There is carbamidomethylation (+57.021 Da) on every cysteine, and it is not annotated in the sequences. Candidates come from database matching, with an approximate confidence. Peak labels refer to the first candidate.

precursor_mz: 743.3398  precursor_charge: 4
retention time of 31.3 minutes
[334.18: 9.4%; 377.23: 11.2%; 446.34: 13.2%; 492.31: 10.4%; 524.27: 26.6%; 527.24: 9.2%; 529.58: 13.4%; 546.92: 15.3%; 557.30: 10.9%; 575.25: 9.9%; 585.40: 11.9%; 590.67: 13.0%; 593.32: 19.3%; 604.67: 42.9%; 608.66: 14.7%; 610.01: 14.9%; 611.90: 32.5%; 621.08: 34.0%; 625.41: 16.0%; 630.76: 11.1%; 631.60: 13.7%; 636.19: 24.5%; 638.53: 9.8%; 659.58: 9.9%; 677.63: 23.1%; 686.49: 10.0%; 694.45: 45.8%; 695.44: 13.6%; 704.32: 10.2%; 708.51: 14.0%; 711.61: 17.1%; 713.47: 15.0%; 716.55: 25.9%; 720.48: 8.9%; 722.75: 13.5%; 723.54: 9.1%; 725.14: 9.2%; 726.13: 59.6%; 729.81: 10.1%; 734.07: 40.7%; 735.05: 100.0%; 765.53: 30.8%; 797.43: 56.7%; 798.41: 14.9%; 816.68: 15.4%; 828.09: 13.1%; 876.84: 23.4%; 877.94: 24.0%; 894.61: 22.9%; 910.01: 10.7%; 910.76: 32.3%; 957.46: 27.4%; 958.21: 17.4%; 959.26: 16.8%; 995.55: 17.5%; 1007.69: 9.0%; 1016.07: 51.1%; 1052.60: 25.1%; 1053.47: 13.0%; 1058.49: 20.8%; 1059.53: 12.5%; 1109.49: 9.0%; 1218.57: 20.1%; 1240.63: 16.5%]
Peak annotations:
* 377.23 = y3
* 524.27 = y4
* 557.30 = b5-NH3
* 610.01 = y10++
* 625.41 = y5
* 797.43 = y7
* 798.41 = y7 isotope
* 957.46 = y8
* 1007.69 = b17++
* 1058.49 = y9
* 1059.53 = y9 isotope
* 1218.57 = y10
Possible peptides: {"M(+15.99)KQGIHPDYHETTVVCTCGN(+0.98)TFTTR": "fairly high, 85%"}
Calculated monoisotopic mass: 2969.3106 Da; Precursor error: +6.6 ppm; Intensity explained: 18%; Backbone bonds with an ion: 7 of 24; Protein match: Large ribosomal subunit protein bL31 (rpmE, U1GIM6); Protein's organism: Cutibacterium granulosum; Neutral mass: 2969.330 Da; Order taken from the database: M1-V15, G19-N20, T23-R25

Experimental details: The analysed material came from Cutibacterium granulosum DSM 20700. Proteins were subjected to digestion with trypsin. Run on Orbitrap Fusion Lumos, fragmented with CID. Fragment tolerance: 0.5 m/z.